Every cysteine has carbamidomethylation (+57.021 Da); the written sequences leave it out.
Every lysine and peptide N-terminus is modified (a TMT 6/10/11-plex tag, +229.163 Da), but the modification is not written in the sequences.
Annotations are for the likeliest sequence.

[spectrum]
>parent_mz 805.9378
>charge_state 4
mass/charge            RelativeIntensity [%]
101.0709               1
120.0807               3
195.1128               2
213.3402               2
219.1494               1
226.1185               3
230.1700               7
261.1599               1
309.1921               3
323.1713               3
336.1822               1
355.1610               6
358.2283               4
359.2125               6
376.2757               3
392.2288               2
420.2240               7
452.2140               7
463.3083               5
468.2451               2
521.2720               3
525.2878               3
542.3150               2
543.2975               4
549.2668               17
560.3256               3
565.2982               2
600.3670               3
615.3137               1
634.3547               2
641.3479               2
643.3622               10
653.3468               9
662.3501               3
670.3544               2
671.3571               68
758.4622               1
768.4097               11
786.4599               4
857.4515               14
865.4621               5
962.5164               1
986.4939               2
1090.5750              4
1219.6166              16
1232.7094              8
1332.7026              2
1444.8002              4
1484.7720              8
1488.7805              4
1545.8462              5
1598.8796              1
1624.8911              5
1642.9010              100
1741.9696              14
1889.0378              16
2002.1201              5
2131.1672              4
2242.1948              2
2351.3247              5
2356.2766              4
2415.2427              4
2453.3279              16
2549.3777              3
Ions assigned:
mz,ion
376.2757,y1 +K
463.3083,y2 +S
600.3670,y3 +H
857.4515,y5 +PC
986.4939,y6 +E
1444.8002,y8 +TK
1545.8462,y9 +T
1642.9010,y10 +P
1741.9696,y11 +V
1889.0378,y12 +F
2002.1201,y13 +I
2131.1672,y14 +E
2356.2766,y16 +PQ
2453.3279,y17 +P
359.2125,b1 +Q(deam)
543.2975,b3 +PS
671.3571,b4 +Q
768.4097,b5 +P
865.4621,b6 +P
962.5164,b7 +P
1090.5750,b8 +Q
1219.6166,b9 +E
1332.7026,b10 +I
420.2240,y5-H2O 2+
1624.8911,y10-H2O
2242.1948,y15-NH3
525.2878,b3-H2O
653.3468,b4-H2O
643.3622,a4
195.1128,PP internal
226.1185,QP internal
261.1599,IF internal
323.1713,QPP internal
355.1610,PQE internal
452.2140,PPQE internal
468.2451,PQEI internal
549.2668,PPPQE internal
565.2982,PPQEI internal
615.3137,PQEIF internal
662.3501,PPPQEI internal
786.4599,PTTKE internal
101.0709,immonium Q
120.0807,immonium F
230.1700,tag ion
Putative peptide: Q(deam)PSQPPPQEIFVPTTKEPCHSK (fairly confident, 90%); else QPSQ(deam)PPPQEIFVPTTKEPCHSK (doubtful, 5%)
The doubt is over which residue is modified.
PTMs: deamidation on Q1
Elemental formula: C136[13C]12H233N32[15N]3O42S
Matched intensity: 87%
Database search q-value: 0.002
Order not fixed by the main ion series: P2-S3, T15-K16, P18-C19

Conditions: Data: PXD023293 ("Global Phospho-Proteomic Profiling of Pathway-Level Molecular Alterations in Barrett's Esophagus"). Source organism: Homo sapiens. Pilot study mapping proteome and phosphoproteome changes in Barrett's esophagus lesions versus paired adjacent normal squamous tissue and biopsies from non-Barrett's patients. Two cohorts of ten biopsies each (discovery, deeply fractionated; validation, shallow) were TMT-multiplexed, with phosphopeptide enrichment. Sample details: material: esophageal biopsy; multiplexed: Barrett's esophagus, paired adjacent normal and non-Barrett's control biopsies. The protease used was trypsin. Acquisition instrument: Q Exactive HF-X. Peaks come from MaxQuant's processed lists, in which most multiply charged fragments are given as 1+.